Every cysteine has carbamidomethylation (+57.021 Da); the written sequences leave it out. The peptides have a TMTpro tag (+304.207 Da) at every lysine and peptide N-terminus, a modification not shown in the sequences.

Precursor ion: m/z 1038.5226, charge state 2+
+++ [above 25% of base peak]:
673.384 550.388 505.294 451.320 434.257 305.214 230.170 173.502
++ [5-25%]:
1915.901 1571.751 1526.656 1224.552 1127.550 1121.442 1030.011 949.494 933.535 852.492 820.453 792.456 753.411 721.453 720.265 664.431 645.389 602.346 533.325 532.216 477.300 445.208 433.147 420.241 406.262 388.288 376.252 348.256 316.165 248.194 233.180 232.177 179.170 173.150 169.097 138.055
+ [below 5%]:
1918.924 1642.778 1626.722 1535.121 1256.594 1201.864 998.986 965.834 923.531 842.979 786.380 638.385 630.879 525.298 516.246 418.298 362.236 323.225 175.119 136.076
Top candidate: EAPAFECDMGNVK
ID confidence: very high, 99%
Other contenders: nothing close
Elemental formula: C77[13C]14H144N18[15N]4O28S2 | Precursor error: -0.3 ppm | Share of listed intensity explained: 68% | Bonds covered: 11 of 12 | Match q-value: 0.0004 | Neutral mass: 2075.031 Da | Order not shown by the fragments: C7-D8
Peak annotations:
  169.097 int AP
  305.214 tag ion
  316.165 int PAF
  406.262 a1
  434.257 b1
  445.208 int PAFE
  451.320 y1
  477.300 a2
  505.294 b2
  550.388 y2
  602.346 b3
  645.389 a4
  664.431 y3
  673.384 b4
  720.265 int PAFECD
  721.453 y4
  786.380 y11++
  792.456 a5
  820.453 b5
  852.492 y5
  949.494 b6
  1030.011 p-NH3++
  1127.550 y7
  1224.552 b8
  1256.594 y8
  1526.656 b11
  1571.751 y11
  1642.778 y12

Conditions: The sample originates from Rattus norvegicus. Sample details: material: whole brain. Protease for the digest: trypsin. Acquisition details: instrument Orbitrap Fusion, fragmentation HCD.